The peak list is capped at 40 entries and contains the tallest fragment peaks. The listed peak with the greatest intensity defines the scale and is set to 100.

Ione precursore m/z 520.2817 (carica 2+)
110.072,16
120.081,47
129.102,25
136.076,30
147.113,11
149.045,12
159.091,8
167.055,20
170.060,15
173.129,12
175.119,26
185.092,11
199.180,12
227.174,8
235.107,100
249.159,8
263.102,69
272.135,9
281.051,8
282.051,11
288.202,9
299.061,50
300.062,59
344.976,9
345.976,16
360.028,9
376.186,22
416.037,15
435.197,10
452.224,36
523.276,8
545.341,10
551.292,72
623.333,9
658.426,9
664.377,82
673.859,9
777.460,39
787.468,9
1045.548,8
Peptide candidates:
1. DFLLVYNR (99%)
Modified residues: none
Calculated monoisotopic mass: 1038.5498 Da
Precursor mass error: -0.9 ppm
Matched intensity: 59%
Bond coverage: 5 of 7
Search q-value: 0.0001
Order taken from the database: D1-F2, Y6-N7
Annotation:
120.081,F immonium
136.076,Y immonium
175.119,y1+
199.180,int. LL-CO
227.174,int. LL
235.107,a2+
263.102,b2+
272.135,y2-NH3+
376.186,b3+
435.197,y3-NH3+
452.224,y3+
551.292,y4+
664.377,y5+
777.460,y6+

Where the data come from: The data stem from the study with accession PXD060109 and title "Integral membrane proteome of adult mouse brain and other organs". This one is from Mus musculus. Membrane preparations extracted with 100 mM Na2CO3 pH 11, pellets solubilized in ComplexioLyte91, short SDS-PAGE, in-gel tryptic digestion; nanoLC C18 reversed-phase, LTQ Orbitrap XL (also Q Exactive HF-X), label-free quantification. Sample conditions: genotype: wild type; material: spleen; extract: integral membrane fraction (carbonate-extracted); time: adult. Digestion of the proteins employed trypsin.